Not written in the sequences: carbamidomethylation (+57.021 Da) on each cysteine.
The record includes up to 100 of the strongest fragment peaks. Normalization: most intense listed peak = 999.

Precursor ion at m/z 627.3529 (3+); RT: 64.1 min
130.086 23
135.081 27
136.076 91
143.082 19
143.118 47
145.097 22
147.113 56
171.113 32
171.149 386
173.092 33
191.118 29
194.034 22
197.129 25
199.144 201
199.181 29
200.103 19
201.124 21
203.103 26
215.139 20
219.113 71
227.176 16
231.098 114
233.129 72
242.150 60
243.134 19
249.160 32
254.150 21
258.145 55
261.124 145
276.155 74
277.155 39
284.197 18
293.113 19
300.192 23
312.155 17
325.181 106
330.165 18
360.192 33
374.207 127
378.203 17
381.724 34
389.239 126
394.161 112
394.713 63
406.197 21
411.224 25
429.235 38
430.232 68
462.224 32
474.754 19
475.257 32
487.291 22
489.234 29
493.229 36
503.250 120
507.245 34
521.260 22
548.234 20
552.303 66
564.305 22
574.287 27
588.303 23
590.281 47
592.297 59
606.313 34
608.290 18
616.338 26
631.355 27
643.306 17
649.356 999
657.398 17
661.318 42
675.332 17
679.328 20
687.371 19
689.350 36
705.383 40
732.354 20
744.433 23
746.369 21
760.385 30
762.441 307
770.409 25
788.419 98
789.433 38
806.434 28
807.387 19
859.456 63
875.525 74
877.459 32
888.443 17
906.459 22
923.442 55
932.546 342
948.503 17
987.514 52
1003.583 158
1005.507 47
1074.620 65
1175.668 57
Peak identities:
147.11	y1
276.16	y2
389.24	y3
552.30	y4
649.36	y5
325.18	y5 2+
762.44	y6
381.72	y6 2+
875.53	y7
932.55	y8
1003.58	y9
1074.62	y10
1175.67	y11
199.14	b2
300.19	b3
429.24	b4
592.30	b5
705.38	b6
806.43	b7
877.46	b8
948.50	b9
130.09	y1-NH3
258.15	y2-H2O
744.43	y6-H2O
411.22	b4-H2O
574.29	b5-H2O
687.37	b6-H2O
788.42	b7-H2O
859.46	b8-H2O
987.51	b10-H2O
171.15	a2
564.31	a5
143.08	AA internal
143.12	GL-CO internal
145.10	TA-CO internal
171.11	GL internal
173.09	TA internal
197.13	LT-H2O internal
199.18	LL-CO internal
200.10	AAG internal
201.12	VT internal
203.10	TE-CO internal
215.14	LT internal
227.18	LL internal
231.10	TE internal
233.13	PY-CO internal
242.15	AGL internal
243.13	LE internal
249.16	YL-CO internal
261.12	PY internal
277.16	YL internal
284.20	GLL internal
293.11	EY internal
312.16	VTE-H2O internal
330.17	VTE internal
360.19	YLT-H2O internal
374.21	LPY internal
378.20	YLT internal
394.16	TEY internal
406.20	EYL internal
487.29	LLPY internal
493.23	VTEY internal
503.25	PYLE internal
507.25	TEYL internal
136.08	imm. Y
Matches:
1. VVTEYLTAAGLLPYLEK	99%
PTMs: none; Formula: C89H142N18O26; Calculated monoisotopic mass: 1879.0343 Da; Protein: Aconitate hydratase (acnA, Q0K8F1); Precursor neutral mass: 1879.037 Da; Order taken from the database: none

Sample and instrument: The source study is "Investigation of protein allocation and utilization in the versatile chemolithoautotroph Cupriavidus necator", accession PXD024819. The sample under study is from Cupriavidus necator H16. Digestion was done with trypsin. MS instrument: Q Exactive HF | fragmentation: HCD.